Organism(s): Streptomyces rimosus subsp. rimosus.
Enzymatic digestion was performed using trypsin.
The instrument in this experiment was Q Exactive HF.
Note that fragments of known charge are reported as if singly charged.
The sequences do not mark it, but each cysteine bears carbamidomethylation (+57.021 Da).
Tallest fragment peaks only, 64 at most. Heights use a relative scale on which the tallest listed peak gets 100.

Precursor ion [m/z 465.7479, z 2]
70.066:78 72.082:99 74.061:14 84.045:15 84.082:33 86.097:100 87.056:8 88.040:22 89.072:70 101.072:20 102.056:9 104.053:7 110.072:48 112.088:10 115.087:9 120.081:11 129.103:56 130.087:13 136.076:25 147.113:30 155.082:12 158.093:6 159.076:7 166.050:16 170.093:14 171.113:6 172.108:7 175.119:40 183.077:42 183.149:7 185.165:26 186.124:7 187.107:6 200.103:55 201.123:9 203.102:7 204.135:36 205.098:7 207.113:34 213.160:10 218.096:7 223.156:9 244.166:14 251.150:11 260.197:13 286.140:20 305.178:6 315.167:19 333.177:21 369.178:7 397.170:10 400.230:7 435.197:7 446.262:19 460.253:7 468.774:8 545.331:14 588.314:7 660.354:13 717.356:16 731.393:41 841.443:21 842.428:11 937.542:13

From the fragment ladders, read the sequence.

The precursor has m/z 465.7479 and charge 2+, which gives a neutral mass of 929.481 Da.

y ions, from the C-terminus, starting at water plus a proton (19.018):
y1 147.113: +128.095 = K
y2 204.135: +57.022 = G
y3 333.177: +129.042 = E
y4 446.262: +113.085 = L/I
y5 545.331: +99.069 = V
y6 660.354: +115.023 = D
y7 731.393: +71.039 = A
Spacing between the final y ion and MH+: 199.10 = possibly A + Q (order not shown)

Reading, N- to C-terminus: {199.10}ADVLEGK (unresolved stretches are given as masses). Read L as L or I.

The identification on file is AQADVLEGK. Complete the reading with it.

Gap 199.10 -> AQ (199.096)
Whole peptide: calculated 929.482 Da, measured 929.481.

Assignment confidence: near certain, 99%
Ion assignments: 72.082 imm. V, 84.045 imm. E-H2O, 84.082 imm. K-NH3, 86.097 imm. L/I, 88.040 imm. D, 101.072 imm. Q, 102.056 imm. E, 129.103 y1-H2O, 130.087 y1-NH3, 147.113 y1, 172.108 a2, 183.077 b2-NH3, 185.165 internal VL-CO, 186.124 y2-H2O, 187.107 y2-NH3, 200.103 b2, 204.135 y2, 213.160 internal VL, 286.140 internal ADV, 315.167 y3-H2O, 333.177 y3, 446.262 y4, 545.331 y5, 660.354 y6, 731.393 y7, 841.443 y8-H2O, 842.428 y8-NH3